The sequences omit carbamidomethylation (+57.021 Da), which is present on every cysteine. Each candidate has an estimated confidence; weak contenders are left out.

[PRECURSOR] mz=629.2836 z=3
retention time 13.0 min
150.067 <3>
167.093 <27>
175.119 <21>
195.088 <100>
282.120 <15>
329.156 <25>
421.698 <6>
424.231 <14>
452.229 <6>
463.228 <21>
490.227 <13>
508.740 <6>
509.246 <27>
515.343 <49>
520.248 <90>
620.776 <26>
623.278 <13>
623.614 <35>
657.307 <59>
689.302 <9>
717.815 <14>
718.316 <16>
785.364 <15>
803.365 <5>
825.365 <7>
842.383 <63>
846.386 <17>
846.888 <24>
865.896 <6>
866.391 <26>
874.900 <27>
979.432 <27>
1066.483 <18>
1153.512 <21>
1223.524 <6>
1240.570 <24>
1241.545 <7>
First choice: HGSGLGHSSSHGQHGSGSGR (high, 99%)
Modifications: none; Precursor error: -1.8 ppm; Explained intensity: 86%; Backbone bonds with an ion: 15 of 19; Taxon: Homo sapiens; Observed mass: 1884.829 Da
What each peak is: 167.09 = a2+; 175.12 = y1+; 195.09 = b2+; 282.12 = b3+; 329.16 = y7++; 421.70 = y9++; 424.23 = a5+; 452.23 = b5+; 463.23 = y5+; 490.23 = y10++; 509.25 = b6+; 520.25 = y6+; 620.78 = y13++; 623.28 = prec-H2O+++; 623.61 = prec-NH3+++; 657.31 = y7+; 689.30 = y14++; 717.82 = y15++; 718.32 = y15++ M+1; 785.36 = y8+; 825.37 = y9-NH3+; 842.38 = y9+; 846.39 = y18++; 846.89 = y18++ M+1; 865.90 = y19-H2O++; 866.39 = y19-NH3++; 874.90 = y19++; 1066.48 = y11+; 1153.51 = y12+; 1223.52 = y13-NH3+

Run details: Organism(s): Arabidopsis thaliana. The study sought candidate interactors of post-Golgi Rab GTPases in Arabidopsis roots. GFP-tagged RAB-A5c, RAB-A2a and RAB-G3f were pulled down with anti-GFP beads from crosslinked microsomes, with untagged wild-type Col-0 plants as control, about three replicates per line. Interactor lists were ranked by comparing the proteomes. Digestion enzyme: trypsin. Note that the instrument was Q Exactive.